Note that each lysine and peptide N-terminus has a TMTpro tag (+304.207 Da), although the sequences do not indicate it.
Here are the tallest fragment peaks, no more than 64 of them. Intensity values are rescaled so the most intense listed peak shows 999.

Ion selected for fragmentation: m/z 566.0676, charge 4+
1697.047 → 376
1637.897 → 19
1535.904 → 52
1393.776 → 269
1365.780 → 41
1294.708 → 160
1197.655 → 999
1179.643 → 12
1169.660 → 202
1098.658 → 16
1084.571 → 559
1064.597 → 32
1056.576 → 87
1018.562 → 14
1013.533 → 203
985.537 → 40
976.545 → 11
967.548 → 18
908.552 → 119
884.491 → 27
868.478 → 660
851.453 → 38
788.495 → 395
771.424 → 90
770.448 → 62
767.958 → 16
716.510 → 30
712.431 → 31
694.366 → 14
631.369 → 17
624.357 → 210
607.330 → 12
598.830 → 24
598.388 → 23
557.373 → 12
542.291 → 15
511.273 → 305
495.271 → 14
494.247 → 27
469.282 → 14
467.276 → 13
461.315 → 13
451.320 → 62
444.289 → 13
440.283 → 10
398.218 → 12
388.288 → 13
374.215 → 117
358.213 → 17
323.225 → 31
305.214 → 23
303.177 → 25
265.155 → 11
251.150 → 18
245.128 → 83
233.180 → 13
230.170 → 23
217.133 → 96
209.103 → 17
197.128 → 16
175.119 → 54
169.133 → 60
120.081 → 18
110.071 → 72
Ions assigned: y1+ 175.119; y2+ 303.177; y3+ 374.215; y4+ 511.273; y5+ 624.357; y6+ 771.424; y7+ 868.478; y8+ 967.548; y9+ 1064.597; b1+ 461.315; b4+ 770.448; b5+ 884.491; b6+ 1013.533; b7+ 1084.571; b8+ 1197.655; b9+ 1294.708; b10+ 1393.776; b12+ 1637.897; y4-NH3+ 494.247; y5-NH3+ 607.330; y7-NH3+ 851.453; b8-H2O+ 1179.643; a6+ 985.537; a7+ 1056.576; a8+ 1169.660; a10+ 1365.780; internal PV-CO 169.133; internal PV 197.128; internal HA 209.103; internal PF-CO 217.133; internal PF 245.128; internal LH 251.150; internal PFL 358.213; internal FLH 398.218; internal PFLH 495.271; internal PFLHAQ 694.366; imm(H) 110.071; imm(F) 120.081; whole tag 305.214
Top candidate: RPPDNEALPVPFLHAQR, firm, 99%
Modified residues: only the fixed ones
Elemental formula: C96[13C]7H162N28[15N]2O27
Intensity explained: 78%
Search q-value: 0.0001
Taxon: Mus musculus

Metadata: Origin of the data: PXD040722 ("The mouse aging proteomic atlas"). The sample material stems from Mus musculus. The sample: strain: C57BL/6J; genotype: wild type; mixed in run: ages 6, 15, 24 and 30 months. The proteins had been digested by trypsin. The measurements were made on Orbitrap Fusion Lumos.